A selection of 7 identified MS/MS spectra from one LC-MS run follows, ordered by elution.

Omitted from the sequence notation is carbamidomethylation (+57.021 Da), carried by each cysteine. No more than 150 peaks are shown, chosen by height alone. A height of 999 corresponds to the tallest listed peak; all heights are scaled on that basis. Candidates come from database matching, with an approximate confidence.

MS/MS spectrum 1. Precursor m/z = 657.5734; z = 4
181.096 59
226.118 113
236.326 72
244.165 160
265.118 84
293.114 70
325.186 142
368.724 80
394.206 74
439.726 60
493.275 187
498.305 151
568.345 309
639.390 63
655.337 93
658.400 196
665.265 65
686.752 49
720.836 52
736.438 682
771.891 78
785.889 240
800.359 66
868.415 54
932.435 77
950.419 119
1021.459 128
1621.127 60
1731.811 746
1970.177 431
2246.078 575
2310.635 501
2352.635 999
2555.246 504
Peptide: RLLDGDRGPNTGGMGAYCPAPQVPK
Confidence in the match: fairly confident, 90%
Other candidates: -
Error: -3.8 ppm
Explained intensity: 37%
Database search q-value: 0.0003
Protein match: Trifunctional purine biosynthetic protein adenosine-3 (Gart, A6JLG8)
Residues: 220-244
Precursor neutral mass: 2626.264 Da
Order taken from the database: R1-D4, G5-G13, M14-Y17, P21-V23, P24-K25
Marked peaks: y2 = 244.165 | y5 = 568.345 | y6 = 639.390 | y7 = 736.438 | y7 2+ = 368.724 | b4 = 498.305 | b13 2+ = 655.337 | b17 = 1731.811 | b20-H2O 2+ = 1021.459 | internal PQV = 325.186 | internal PAPQV = 493.275

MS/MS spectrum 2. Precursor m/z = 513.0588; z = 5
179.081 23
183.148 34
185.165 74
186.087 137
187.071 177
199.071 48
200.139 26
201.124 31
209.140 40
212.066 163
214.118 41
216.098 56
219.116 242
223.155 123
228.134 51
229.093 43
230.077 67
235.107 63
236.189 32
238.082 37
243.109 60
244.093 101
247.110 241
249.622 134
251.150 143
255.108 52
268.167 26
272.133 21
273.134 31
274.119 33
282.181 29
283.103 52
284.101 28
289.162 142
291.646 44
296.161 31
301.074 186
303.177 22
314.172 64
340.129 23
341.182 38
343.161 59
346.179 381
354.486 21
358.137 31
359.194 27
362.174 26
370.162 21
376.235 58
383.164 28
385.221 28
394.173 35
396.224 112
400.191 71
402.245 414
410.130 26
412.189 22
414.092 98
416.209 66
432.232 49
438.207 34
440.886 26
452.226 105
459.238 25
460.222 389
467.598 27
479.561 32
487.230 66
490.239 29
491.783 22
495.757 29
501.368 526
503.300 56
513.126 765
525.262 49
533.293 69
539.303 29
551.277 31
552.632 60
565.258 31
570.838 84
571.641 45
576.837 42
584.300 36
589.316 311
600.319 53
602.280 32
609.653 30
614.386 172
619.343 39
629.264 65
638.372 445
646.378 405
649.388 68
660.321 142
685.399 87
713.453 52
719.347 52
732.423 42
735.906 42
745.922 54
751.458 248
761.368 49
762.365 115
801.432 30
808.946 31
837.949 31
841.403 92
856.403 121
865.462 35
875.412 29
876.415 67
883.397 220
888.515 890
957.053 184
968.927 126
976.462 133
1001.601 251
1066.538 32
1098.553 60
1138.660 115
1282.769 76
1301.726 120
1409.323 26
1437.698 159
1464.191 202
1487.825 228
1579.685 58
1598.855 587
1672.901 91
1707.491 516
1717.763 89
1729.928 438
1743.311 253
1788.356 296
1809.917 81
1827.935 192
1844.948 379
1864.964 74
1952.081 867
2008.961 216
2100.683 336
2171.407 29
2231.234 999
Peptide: M[Oxidation]VVNEGADGGQSVYHIHLHVLGGR
Confidence in the match: confident, 99%
Other candidates: -
Error: -1.1 ppm
Explained intensity: 36%
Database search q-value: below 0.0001
Protein match: Adenosine 5'-monophosphoramidase HINT1 (Hint1, P62959)
Residues: 96-119
Precursor neutral mass: 2560.258 Da
Order taken from the database: M1-V2, E5-A7, H19-V20, G22-R24
Marked peaks: y3 = 289.162 | y4 = 402.245 | y6 = 638.372 | y7 = 751.458 | y7 2+ = 376.235 | y8 = 888.515 | y9 = 1001.601 | y10 = 1138.660 | y11 = 1301.726 | y12 3+ = 467.598 | y13 = 1487.825 | y14 3+ = 539.303 | y15 = 1672.901 | y16 = 1729.928 | y16 2+ = 865.462 | y17 = 1844.948 | b2 = 247.110 | b3 = 346.179 | b4 = 460.222 | y3-NH3 = 272.133 | y4-NH3 = 385.221 | y13-NH3 2+ = 735.906 | y14-NH3 = 1598.855 | y17-NH3 = 1827.935 | b3-CH4SO = 282.181 | b4-CH4SO = 396.224 | b6-NH3 = 629.264 | a2 = 219.116 | internal LGG = 228.134 | internal DGG = 230.077 | internal GGQ = 243.109 | internal GAD = 244.093 | internal VNE = 343.161 | internal DGGQ = 358.137 | internal SVYH = 487.230
Probably co-isolated: ADWWTNTAHYNR/3 at m/z 512.23, with b2 = 187.071 | y3 = 452.226 | y5 = 660.321 | y6 = 761.368 | y7 = 875.412 | y8 = 976.462

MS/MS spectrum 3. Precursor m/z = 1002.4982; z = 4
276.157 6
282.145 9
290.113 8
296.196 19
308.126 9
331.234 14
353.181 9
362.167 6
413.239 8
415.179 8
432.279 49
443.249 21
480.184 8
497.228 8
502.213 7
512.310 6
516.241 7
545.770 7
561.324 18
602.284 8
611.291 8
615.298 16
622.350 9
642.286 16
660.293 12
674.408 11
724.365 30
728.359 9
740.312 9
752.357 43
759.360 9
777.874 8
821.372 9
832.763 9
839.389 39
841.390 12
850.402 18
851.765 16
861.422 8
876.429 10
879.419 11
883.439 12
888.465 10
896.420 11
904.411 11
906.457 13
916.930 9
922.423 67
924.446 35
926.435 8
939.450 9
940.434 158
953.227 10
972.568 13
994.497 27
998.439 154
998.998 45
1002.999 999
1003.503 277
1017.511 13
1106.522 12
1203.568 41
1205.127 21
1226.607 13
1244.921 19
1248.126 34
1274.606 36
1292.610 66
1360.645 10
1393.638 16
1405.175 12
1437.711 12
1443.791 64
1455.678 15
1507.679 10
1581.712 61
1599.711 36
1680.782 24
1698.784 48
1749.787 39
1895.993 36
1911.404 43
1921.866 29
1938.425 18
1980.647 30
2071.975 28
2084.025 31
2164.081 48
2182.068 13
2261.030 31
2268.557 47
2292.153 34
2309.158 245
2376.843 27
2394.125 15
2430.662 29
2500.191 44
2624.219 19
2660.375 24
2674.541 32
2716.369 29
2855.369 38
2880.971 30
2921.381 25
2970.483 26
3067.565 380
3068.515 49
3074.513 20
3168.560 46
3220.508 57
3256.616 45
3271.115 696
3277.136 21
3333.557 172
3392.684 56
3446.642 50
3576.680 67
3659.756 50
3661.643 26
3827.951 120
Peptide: LSLEGDHSTPPSAYGSVKPYTNFDAERDALNIETAIK
Confidence in the match: fairly confident, 90%
Other candidates: LSLEGDHSTPPSAYGSVPKYTNFDAERDALNIETAIK [doubtful, 5%]
The order of two neighbouring residues is in doubt.
Error: +1.0 ppm
Explained intensity: 37%
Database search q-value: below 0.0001
Protein match: Annexin A2 (Anxa2, Q07936)
Residues: 11-47
Precursor neutral mass: 4005.964 Da
Order taken from the database: L1-E4, G5-D6, P11-S12, K18-P19, Y20-D24, A25-E26, R27-D28, A29-N31, A35-K37
Marked peaks, assuming the first: y3 = 331.234 | y4 = 432.279 | y5 = 561.324 | y6 = 674.408 | y9 = 972.568 | y11 2+ = 622.350 | y13 = 1443.791 | y18 = 2084.025 | y20 = 2309.158 | y22 2+ = 1248.126 | y27 = 2970.483 | y28 = 3067.565 | y29 = 3168.560 | y31 = 3392.684 | b4 = 443.249 | b6 = 615.298 | b7 = 752.357 | b8 = 839.389 | b9 = 940.434 | b12 2+ = 611.291 | b13 = 1292.610 | b14 = 1455.678 | b16 = 1599.711 | b17 = 1698.784 | b31 = 3333.557 | b32 = 3446.642 | y19-NH3 = 2164.081 | y20-NH3 = 2292.153 | y36-H2O 2+ = 1938.425 | b3-H2O = 296.196 | b8-H2O = 821.372 | b9-H2O = 922.423 | b12-H2O = 1203.568 | b12-H2O 2+ = 602.284 | b13-H2O = 1274.606 | b16-H2O = 1581.712 | b17-H2O = 1680.782 | b34-NH3 = 3659.756 | a7 = 724.365 | internal PPS = 282.145 | internal YGS-H2O = 290.113 | internal YGS = 308.126 | internal PPSA = 353.181 | internal LEGD = 415.179 | internal PPSAY = 516.241

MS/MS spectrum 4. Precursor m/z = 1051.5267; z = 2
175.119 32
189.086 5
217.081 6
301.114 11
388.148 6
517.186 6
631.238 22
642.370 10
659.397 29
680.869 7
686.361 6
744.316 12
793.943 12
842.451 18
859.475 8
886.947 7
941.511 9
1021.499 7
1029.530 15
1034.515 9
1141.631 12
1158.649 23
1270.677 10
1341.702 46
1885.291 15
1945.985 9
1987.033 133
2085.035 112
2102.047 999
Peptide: DTNGENIAESLVAEGLASRR
Confidence in the match: fairly confident, 90%
Other candidates: -
Error: -0.5 ppm
Explained intensity: 87%
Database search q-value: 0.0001
Protein match: Staphylococcal nuclease domain-containing protein 1 (Snd1, Q66X93)
Residues: 116-135
Precursor neutral mass: 2101.039 Da
Order taken from the database: N3-G4, A8-E9, S10-V12, A13-E14, G15-R19
Marked peaks: y1 = 175.119 | y6 = 659.397 | y8 = 859.475 | y11 = 1158.649 | y19 = 1987.033 | b2 = 217.081 | b4 = 388.148 | b5 = 517.186 | b6 = 631.238 | b7 = 744.316 | y6-NH3 = 642.370 | y8-NH3 = 842.451 | y9-NH3 = 941.511 | y11-NH3 = 1141.631 | y12-NH3 = 1270.677 | y13-NH3 = 1341.702 | a2 = 189.086 | precursor = 2102.047 | internal NGE = 301.114

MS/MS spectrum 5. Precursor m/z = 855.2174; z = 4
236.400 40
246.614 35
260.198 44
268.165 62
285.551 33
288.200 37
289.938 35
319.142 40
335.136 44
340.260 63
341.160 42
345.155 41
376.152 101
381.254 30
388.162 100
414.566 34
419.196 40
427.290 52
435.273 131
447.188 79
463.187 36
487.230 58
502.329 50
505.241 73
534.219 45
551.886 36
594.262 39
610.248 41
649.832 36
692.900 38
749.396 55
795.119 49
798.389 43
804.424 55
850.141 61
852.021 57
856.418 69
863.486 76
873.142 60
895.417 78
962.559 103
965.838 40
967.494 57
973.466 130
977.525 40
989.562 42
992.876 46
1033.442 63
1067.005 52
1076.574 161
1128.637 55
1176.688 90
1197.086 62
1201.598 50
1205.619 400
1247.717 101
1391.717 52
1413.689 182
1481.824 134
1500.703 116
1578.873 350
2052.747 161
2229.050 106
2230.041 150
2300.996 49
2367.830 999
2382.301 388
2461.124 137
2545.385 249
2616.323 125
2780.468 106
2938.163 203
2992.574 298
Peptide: LIISPDYAYGATGHPGIIPPHATLVFDVELLK
Confidence in the match: fairly confident, 90%
Other candidates: -
Error: +0.6 ppm
Explained intensity: 28%
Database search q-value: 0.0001
Protein match: Peptidyl-prolyl cis-trans isomerase FKBP1A (Fkbp1a, Q62658)
Residues: 75-106
Precursor neutral mass: 3416.840 Da
Order taken from the database: P5-A8, G10-I18, T23-L24, F26-V28, E29-L30, L31-K32
Marked peaks: y2 = 260.198 | y4 = 502.329 | y7 = 863.486 | y8 = 962.559 | y10 = 1176.688 | y11 = 1247.717 | y12 2+ = 692.900 | y13 = 1481.824 | y14 = 1578.873 | y23 = 2382.301 | y24 = 2545.385 | b3 = 340.260 | b4 = 427.290 | b16-H2O 2+ = 798.389 | internal PGI = 268.165 | internal PDY = 376.152 | internal PDYA = 447.188 | internal PDYAY = 610.248

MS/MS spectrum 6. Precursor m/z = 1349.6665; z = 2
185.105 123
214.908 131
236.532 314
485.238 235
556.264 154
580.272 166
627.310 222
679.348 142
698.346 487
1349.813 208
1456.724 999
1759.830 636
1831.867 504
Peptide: EAAAAAAAAAVASSEPGNPLEAVVFEER
Confidence in the match: fairly confident, 90%
Other candidates: -
Error: -2.3 ppm
Explained intensity: 82%
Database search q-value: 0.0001
Protein match: Tyrosine 3-monooxygenase (Th, P04177)
Residues: 50-77
Precursor neutral mass: 2697.318 Da
Order taken from the database: E1-A6, A10-A12, S13-E15, P16-V23, F25-R28
Marked peaks: y4 = 580.272 | y5 = 679.348 | y13 = 1456.724 | y16 = 1759.830 | b6 = 485.238 | b7 = 556.264 | b8 = 627.310 | b9 = 698.346 | b21-H2O = 1831.867

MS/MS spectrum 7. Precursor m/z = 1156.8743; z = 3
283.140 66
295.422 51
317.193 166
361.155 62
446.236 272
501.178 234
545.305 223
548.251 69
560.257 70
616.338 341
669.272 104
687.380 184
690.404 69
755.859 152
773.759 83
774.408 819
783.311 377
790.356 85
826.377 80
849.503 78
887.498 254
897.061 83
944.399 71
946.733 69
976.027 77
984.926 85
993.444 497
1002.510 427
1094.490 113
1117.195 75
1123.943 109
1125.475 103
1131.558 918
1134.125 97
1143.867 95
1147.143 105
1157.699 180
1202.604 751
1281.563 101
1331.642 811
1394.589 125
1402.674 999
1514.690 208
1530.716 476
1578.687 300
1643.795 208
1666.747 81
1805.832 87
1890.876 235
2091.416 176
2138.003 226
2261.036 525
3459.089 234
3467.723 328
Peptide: NPAPCQDPITGENLASCLQAEAEDISAAVEAAR
Confidence in the match: confident, 99%
Other candidates: -
Error: +2.2 ppm
Explained intensity: 69%
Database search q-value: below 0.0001
Protein match: Aldehyde dehydrogenase family 16 member A1 (Aldh16a1, Q3T1L0)
Residues: 55-87
Precursor neutral mass: 3467.601 Da
Order taken from the database: N1-A3, P4-D7, P8-I9, G11-N13, L14-A15, S16-C17, A31-R33
Marked peaks: y3 = 317.193 | y4 = 446.236 | y5 = 545.305 | y6 = 616.338 | y7 = 687.380 | y8 = 774.408 | y9 = 887.498 | y10 = 1002.510 | y11 = 1131.558 | y12 = 1202.604 | y13 = 1331.642 | y14 = 1402.674 | y15 = 1530.716 | y16 = 1643.795 | y18 = 1890.876 | b3 = 283.140 | b7 = 783.311 | b9 = 993.444 | b10 = 1094.490 | b13 = 1394.589 | b20 = 2138.003 | internal SCL = 361.155 | internal PCQD = 501.178

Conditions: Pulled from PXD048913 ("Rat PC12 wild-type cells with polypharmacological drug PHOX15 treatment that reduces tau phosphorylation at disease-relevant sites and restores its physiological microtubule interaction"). The sample under study is from Rattus norvegicus. The study tests whether the 2-phenyloxazole compound PHOX15, which inhibits tau aggregation and the tau kinases GSK3β and Cdk5, changes protein levels and phosphorylation in neuronal cells. Neuronally differentiated rat PC12 cells were treated with PHOX15 or DMSO carrier and analysed by label-free proteomics and TiO2-enriched phosphoproteomics. NGF-differentiated PC12 cells were lysed in 8 M urea, reduced, alkylated and digested with trypsin/Lys-C; phosphopeptides were enriched with TiO2. Nano-LC on a PepMap C18 column, 180 min gradient, Q Exactive, label-free quantification. Digestion protease: trypsin. MS instrument: Q Exactive.